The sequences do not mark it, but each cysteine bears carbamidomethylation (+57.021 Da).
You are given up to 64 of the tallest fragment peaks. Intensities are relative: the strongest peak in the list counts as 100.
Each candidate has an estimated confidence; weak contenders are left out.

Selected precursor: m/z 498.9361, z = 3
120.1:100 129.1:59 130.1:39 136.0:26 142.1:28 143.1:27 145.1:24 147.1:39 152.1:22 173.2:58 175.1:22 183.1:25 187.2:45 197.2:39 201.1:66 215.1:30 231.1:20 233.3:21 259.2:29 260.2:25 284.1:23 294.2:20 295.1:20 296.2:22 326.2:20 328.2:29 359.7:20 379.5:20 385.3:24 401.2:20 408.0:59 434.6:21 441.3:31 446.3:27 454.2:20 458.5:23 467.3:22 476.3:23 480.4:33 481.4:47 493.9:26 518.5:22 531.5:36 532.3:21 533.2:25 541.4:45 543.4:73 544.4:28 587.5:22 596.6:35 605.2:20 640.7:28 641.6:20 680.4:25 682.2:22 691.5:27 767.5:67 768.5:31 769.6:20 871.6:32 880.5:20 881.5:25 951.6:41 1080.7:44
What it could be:
- LTAEEALSHPWLK (confident)
Modified residues: none
Molecular formula: C69H107N17O20
Calculated mass: 1493.7878 Da
Mass error: -0.9 ppm
Backbone bonds with an ion: 11 of 12
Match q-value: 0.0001
Peak labels: {"y1-H2O": 129.1, "y1": 147.1, "a2": 187.2, "b2-H2O": 197.2, "b2": 215.1, "b8++": 408.0, "y3": 446.3, "y8++": 476.3, "y4": 543.4, "y4 isotope": 544.4, "y10++": 605.2, "y5": 680.4, "y12++": 691.5, "y6": 767.5, "y6 isotope": 768.5, "y7": 880.5, "y8": 951.6, "y9": 1080.7}

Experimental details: Species: Exaiptasia diaphana. Host fraction separated from symbionts by centrifugation, freeze-dried; proteins from metabolite-extraction pellet by filter-aided prep (SDC, reduction, alkylation, trypsin), C18 desalting; nanoLC C18 gradient, Orbitrap Fusion Lumos DDA top-20 HCD, ion-trap MS2. The protein sample was treated with trypsin for digestion. Instrument = Orbitrap Fusion Lumos; fragmentation = HCD. Fragment tolerance: 0.5 m/z.